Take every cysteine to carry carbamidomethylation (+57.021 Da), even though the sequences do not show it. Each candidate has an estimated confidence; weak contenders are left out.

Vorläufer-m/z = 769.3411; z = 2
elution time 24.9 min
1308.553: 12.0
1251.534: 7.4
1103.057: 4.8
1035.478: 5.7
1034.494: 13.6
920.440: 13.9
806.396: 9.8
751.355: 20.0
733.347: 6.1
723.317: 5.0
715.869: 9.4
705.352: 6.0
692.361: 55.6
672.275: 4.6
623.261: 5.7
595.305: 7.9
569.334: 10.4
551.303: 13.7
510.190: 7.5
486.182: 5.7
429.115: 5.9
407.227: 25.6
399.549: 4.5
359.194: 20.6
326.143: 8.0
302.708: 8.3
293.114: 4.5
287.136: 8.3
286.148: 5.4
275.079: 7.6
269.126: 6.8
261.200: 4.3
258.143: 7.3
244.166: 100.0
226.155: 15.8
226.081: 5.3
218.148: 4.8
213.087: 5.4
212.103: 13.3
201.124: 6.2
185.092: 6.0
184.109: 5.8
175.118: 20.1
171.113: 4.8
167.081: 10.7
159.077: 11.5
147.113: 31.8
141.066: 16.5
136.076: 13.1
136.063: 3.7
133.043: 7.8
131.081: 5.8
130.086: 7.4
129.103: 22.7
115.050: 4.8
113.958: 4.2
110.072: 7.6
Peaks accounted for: 147.113 y1, 244.166 y2, 407.227 y3, 595.305 y5, 692.361 y6, 806.396 y7, 920.440 y8, 1034.494 y9, 1251.534 y11, 1308.553 y12, 159.077 b2, 287.136 b4, 129.103 y1-H2O, 130.086 y1-NH3, 226.155 y2-H2O, 141.066 b2-H2O, 212.103 b3-H2O, 269.126 b4-H2O, 326.143 b5-H2O, 486.182 b6-H2O, 131.081 a2, 115.050 internal-GG, 167.081 internal-PS-H2O, 185.092 internal-PS, 275.079 internal-CN, 133.043 C(cam) immonium, 136.076 Y immonium
Proposed peptides:
  GTAGGCNNNPSTYPK (firm)
Modifications: only the fixed ones | Monoisotopic mass: 1536.6627 Da | Precursor mass error: +3.2 ppm | Bonds covered: 11 of 14 | Protein match: Calpain clp-4 (clp-4, Q8IAA9) | Species: Caenorhabditis elegans | Measured neutral mass: 1536.668 Da | Stretches of unproven order: G1-T2, G5-C6, S11-T12

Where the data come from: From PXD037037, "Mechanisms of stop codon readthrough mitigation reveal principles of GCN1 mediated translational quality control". Organisms in this study: Caenorhabditis elegans and Homo sapiens. The proteins were cleaved with trypsin. Acquisition: HCD on Q Exactive HF.